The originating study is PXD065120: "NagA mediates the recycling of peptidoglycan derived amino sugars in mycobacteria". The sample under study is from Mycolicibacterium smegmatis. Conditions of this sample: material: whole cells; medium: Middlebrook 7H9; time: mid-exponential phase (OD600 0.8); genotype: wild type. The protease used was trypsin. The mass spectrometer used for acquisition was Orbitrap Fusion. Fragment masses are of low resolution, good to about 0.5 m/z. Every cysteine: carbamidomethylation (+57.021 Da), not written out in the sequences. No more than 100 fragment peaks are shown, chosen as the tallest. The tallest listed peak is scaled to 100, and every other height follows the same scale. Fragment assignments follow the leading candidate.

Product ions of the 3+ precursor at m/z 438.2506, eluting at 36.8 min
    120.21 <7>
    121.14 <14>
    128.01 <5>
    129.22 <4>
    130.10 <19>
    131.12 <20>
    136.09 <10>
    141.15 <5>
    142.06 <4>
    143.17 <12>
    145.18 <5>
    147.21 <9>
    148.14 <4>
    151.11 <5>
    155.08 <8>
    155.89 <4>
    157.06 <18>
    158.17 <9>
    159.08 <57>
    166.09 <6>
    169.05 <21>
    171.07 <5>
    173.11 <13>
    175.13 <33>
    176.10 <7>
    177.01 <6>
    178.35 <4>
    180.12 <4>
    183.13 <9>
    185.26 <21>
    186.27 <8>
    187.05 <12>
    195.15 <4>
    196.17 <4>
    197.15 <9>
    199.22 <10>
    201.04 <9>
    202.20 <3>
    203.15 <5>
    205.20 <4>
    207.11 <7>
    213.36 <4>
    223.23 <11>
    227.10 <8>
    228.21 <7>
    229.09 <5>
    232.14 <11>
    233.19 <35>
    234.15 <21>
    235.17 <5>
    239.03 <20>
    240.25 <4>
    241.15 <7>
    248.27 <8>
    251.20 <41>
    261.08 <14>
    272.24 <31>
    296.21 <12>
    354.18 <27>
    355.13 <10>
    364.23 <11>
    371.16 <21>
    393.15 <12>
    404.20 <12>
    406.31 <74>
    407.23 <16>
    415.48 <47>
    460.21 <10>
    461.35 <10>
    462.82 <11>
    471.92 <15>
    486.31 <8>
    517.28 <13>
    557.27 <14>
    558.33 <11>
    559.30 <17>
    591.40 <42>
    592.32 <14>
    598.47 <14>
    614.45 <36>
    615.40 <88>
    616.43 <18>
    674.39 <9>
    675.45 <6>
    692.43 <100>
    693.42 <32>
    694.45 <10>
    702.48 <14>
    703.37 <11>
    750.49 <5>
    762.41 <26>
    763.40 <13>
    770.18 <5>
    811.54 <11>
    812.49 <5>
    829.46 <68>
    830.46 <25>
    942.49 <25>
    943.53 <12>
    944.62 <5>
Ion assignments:
* 175.13 = y1
* 591.40 = y5
* 296.21 = y5^2+
* 692.43 = y6
* 829.46 = y7
* 415.48 = y7^2+
* 187.05 = b2
* 517.28 = y4-NH3
* 159.08 = a2
* 354.18 = y3-NH3 or b4-NH3
* 371.16 = y3 or b4
* 462.82 = b9-H2O^2+ or y8-H2O^2+
* 471.92 = y8^2+ or b9^2+
* 942.49 = y8 or b9
* 136.09 = immonium Y
* 592.32 = y5 isotope
* 693.42 = y6 isotope
* 830.46 = y7 isotope
Peptide call: VSAILHTGYPVR
Certainty: firm, 99%
Modified residues: none; Formula: C60H97N17O16; Intensity explained: 35%; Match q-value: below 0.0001; Protein: Peptidase S9, prolyl oligopeptidase (MSMEG_4633, A0R158); Residues: 158-169; Precursor neutral mass: 1311.730 Da; Order taken from the database: V1-S2, A3-L5, G8-V11